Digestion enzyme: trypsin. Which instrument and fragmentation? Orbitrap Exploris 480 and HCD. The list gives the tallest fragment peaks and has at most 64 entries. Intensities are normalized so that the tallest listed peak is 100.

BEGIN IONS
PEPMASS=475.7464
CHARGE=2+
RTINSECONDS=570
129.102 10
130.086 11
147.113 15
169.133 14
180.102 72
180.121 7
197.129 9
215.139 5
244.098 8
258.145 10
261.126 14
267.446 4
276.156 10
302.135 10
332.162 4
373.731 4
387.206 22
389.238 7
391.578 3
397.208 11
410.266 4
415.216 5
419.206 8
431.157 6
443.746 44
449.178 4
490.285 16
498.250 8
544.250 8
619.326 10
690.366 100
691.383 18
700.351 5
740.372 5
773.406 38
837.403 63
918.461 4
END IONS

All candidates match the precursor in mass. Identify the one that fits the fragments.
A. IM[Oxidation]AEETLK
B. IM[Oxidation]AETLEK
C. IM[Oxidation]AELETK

Option B. The number of matched b and y ions is 8 for A, 10 for B and 8 for C.

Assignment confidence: 99%
Labelled peaks: y1-H2O (129.10), y1-NH3 (130.09), y1 (147.11), b2-CH4SO (197.13), TL internal (215.14), y2-H2O (258.15), b2 (261.13), y2 (276.16), AET internal (302.14), b3 (332.16), y7-CH4SO 2+ (387.21), y3 (389.24), b4-CH4SO (397.21), AETL internal (415.22), y7 2+ (419.21), p-CH4SO 2+ (443.75), y4 (490.29), b5-H2O (544.25), y5 (619.33), y6 (690.37), y7-CH4SO (773.41), y7 (837.40)